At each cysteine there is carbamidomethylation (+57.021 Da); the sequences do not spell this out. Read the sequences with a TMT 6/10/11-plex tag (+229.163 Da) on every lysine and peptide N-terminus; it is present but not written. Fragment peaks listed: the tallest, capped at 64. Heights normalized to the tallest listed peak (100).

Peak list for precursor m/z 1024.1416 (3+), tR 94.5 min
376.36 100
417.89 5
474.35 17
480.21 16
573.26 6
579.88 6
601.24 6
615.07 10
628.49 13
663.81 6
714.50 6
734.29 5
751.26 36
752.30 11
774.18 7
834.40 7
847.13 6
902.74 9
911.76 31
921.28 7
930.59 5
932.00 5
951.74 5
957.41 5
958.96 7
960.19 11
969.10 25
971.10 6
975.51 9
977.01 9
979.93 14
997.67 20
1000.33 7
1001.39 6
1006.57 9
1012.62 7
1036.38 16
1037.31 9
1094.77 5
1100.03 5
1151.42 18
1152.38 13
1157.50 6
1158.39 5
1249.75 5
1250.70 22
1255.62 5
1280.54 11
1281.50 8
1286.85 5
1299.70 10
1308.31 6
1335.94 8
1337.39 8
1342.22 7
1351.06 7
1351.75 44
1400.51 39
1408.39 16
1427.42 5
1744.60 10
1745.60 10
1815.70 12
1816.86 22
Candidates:
- EDVSNFDDEFTSEAPILT(+79.97)PPREPR, probability 99%
Monoisotopic mass: 3069.4171 Da
Share of listed intensity explained: 61%
Bonds covered: 11 of 23
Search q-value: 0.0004
Protein match: Serine/threonine-protein kinase N2 (PKN2, Q16513)
Labelled peaks: 376.36 -> y6++; 1400.51 -> b22++; 751.26 -> y6+; 911.76 -> y16-H3PO4++; 969.10 -> y17-H3PO4++; 1151.42 -> b8+; 474.35 -> b2+ or y8-H3PO4++; 1036.38 -> b7+; 1152.38 -> b8+ iso1; 628.49 -> y10++; 1815.70 -> b14+; 752.30 -> y6+ iso1; 960.19 -> y16++; 1280.54 -> b9+; 615.07 -> y11-H3PO4++; 1745.60 -> b13+ iso1; 1744.60 -> b13+; 1037.31 -> b7+ iso1; 1281.50 -> b9+ iso1; 1351.06 -> b22-H3PO4++; 921.28 -> b6+; 834.40 -> y7-H3PO4+; 774.18 -> b5+; 663.81 -> y11++; 573.26 -> b3+; 847.13 -> y15-H3PO4++; 1157.50 -> y10-H3PO4+; 734.29 -> y6-NH3+; 417.89 -> y7-H3PO4++; 1286.85 -> b21-H3PO4++; 1255.62 -> y10+; 1100.03 -> y19-H3PO4++; 1249.75 -> y21++; 1427.42 -> b10+

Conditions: organism=Homo sapiens. Peptides were produced with trypsin as the protease. Note that the data were acquired on Orbitrap Fusion Lumos with CID fragmentation. Low-resolution MS/MS; allow 0.5 m/z on fragment masses.